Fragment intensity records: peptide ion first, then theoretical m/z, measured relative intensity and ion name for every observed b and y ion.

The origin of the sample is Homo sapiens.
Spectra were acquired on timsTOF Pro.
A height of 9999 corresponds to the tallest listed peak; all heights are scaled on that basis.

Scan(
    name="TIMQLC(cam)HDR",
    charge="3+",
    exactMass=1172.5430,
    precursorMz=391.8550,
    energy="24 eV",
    ms2=[(214.106,2456,"y3^2"),(290.146,2531,"y2"),(294.121,3266,"y4^2"),(350.663,3672,"y5^2"),(414.693,2658,"y6^2"),(427.205,7924,"y3"),(480.213,4126,"y7^2"),(587.235,9999,"y4"),(700.320,7900,"y5"),(828.378,2303,"y6"),(959.419,1038,"y7")]
)

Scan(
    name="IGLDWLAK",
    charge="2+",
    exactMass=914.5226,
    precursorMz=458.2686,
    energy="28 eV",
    ms2=[(218.150,3506,"y2"),(284.197,2081,"b3"),(331.234,1583,"y3"),(399.224,1720,"b4"),(517.313,3484,"y4"),(585.303,2104,"b5"),(632.340,1108,"y5"),(745.424,2761,"y6"),(802.446,9999,"y7")]
)

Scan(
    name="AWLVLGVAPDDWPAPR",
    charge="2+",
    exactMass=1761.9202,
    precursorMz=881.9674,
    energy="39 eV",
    ms2=[(258.124,4191,"b2"),(272.172,3535,"y2"),(371.208,9999,"b3"),(440.262,2221,"y4"),(470.276,5961,"b4"),(583.360,2981,"b5"),(626.341,9647,"y5"),(640.382,6869,"b6"),(739.450,5654,"b7"),(741.368,7626,"y6"),(810.487,1666,"b8"),(856.395,2273,"y7"),(953.448,9799,"y8"),(1024.485,2827,"y9"),(1123.553,5302,"y10"),(1180.575,3435,"y11"),(1293.659,4748,"y12"),(1392.727,3435,"y13"),(1505.811,2221,"y14")]
)

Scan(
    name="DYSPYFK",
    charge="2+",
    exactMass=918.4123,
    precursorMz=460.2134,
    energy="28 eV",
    ms2=[(279.098,5346,"b2"),(294.181,5219,"y2"),(366.130,4653,"b3"),(457.245,7987,"y3"),(463.182,3523,"b4"),(554.297,5849,"y4"),(641.329,9999,"y5"),(804.393,566,"y6")]
)

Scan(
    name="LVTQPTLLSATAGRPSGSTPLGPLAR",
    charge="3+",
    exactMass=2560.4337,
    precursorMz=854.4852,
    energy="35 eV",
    ms2=[(213.160,2447,"b2"),(314.207,3496,"b3"),(412.753,4509,"y8^2"),(442.266,7099,"b4"),(456.293,1609,"y4"),(513.314,2483,"y5"),(626.398,629,"y6"),(640.366,2866,"b6"),(654.873,3357,"y13^2"),(683.383,4231,"y14^2"),(705.409,2483,"b14^2"),(718.902,3740,"y15^2"),(723.451,2483,"y7"),(753.451,1783,"b7"),(769.426,1573,"y16^2"),(804.944,2237,"y17^2"),(848.460,4370,"y18^2"),(866.535,2237,"b8"),(905.003,3881,"y19^2"),(953.567,1958,"b9"),(961.545,3112,"y20^2"),(968.552,2971,"y10"),(1012.068,5244,"y21^2"),(1053.581,2693,"b22^2"),(1060.595,9999,"y22^2"),(1124.624,2727,"y23^2"),(1125.651,2132,"b11"),(1152.637,1573,"y12"),(1175.148,3845,"y24^2")]
)

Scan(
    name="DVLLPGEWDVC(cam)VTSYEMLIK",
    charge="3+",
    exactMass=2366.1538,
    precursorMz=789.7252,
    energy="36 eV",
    ms2=[(215.103,9999,"b2"),(260.197,8334,"y2"),(328.187,8681,"b3"),(398.717,7987,"y6^2"),(441.271,2986,"b4"),(504.321,7363,"y4"),(538.324,5278,"b5"),(595.345,4306,"b6"),(633.364,5000,"y5"),(724.388,4931,"b7"),(796.427,4582,"y6"),(883.459,3332,"y7"),(910.467,3471,"b8"),(963.952,6318,"y16^2"),(984.507,1736,"y8"),(1083.575,2361,"y9"),(1243.606,2986,"y10")]
)

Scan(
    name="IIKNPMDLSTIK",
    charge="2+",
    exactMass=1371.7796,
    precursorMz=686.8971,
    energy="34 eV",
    ms2=[(227.175,2370,"b2"),(355.270,3813,"b3"),(361.245,9999,"y3"),(448.277,9071,"y4"),(469.313,6186,"b4"),(561.361,7524,"y5"),(676.388,5361,"y6"),(807.428,5873,"y7"),(904.481,5463,"y8"),(1018.524,8451,"y9"),(1113.597,4536,"b10")]
)

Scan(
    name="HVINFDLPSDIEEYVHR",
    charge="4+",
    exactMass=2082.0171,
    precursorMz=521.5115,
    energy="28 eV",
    ms2=[(312.178,1959,"y2"),(350.219,2132,"b3"),(411.246,2766,"y3"),(416.701,3371,"y6^2"),(464.262,3457,"b4"),(574.273,1296,"y9^2"),(574.310,9999,"y4"),(611.330,2018,"b5"),(622.799,2766,"y10^2"),(703.352,5014,"y5"),(726.357,2710,"b6"),(832.395,1787,"y6"),(839.441,1009,"b7"),(945.479,1470,"y7"),(1060.506,1470,"y8"),(1147.538,1095,"y9"),(1244.591,1931,"y10")]
)